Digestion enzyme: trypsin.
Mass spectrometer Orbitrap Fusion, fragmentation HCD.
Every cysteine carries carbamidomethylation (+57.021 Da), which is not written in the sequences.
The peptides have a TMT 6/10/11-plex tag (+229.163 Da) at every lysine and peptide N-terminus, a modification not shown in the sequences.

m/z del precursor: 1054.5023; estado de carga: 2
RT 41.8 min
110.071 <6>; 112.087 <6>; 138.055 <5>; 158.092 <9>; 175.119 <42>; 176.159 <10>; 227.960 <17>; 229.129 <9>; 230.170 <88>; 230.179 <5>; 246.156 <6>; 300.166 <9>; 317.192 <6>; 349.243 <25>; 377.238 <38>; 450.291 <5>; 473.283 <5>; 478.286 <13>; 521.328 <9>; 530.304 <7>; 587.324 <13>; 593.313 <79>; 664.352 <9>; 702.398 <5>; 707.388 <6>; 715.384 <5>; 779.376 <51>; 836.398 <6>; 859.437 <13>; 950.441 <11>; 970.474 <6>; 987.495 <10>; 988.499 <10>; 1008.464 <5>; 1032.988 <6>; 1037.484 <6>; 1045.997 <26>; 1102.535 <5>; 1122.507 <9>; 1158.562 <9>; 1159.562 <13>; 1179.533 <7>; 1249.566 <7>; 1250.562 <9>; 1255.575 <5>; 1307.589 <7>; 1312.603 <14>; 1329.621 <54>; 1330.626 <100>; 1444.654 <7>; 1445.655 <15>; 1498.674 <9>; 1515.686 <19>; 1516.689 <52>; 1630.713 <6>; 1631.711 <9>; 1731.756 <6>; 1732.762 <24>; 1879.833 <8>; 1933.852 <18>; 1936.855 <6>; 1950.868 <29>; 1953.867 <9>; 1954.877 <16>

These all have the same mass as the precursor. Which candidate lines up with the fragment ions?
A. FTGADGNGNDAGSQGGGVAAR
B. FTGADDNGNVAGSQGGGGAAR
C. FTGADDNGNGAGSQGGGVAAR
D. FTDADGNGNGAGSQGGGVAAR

Pick D, FTDADGNGNGAGSQGGGVAAR. b and y ion matches: 16 for A, 12 for B, 18 for C and 23 for D.

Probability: 99%
Peak labels: R-NH3 immonium = 112.087, y1-NH3 = 158.092, y1 = 175.119, y2-NH3 = 229.129, tag ion = 230.170, y2 = 246.156, y3-NH3 = 300.166, y3 = 317.192, a1 = 349.243, b1 = 377.238, a2 = 450.291, y5 = 473.283, b2 = 478.286, y6 = 530.304, y7 = 587.324, b3 = 593.313, b4 = 664.352, y8 = 715.384, b5 = 779.376, b6 = 836.398, y10 = 859.437, b7 = 950.441, y12-NH3 = 970.474, y12 = 987.495, y12 iso1 = 988.499, precursor-NH3 2+ = 1045.997, y14 = 1158.562, b11 = 1249.566, b11 iso1 = 1250.562, y15-NH3 = 1255.575, y16-NH3 = 1312.603, y16 = 1329.621, y17 = 1444.654, y18-NH3 = 1498.674, y18 = 1515.686, y19 = 1630.713, y19 iso1 = 1631.711, y20 = 1731.756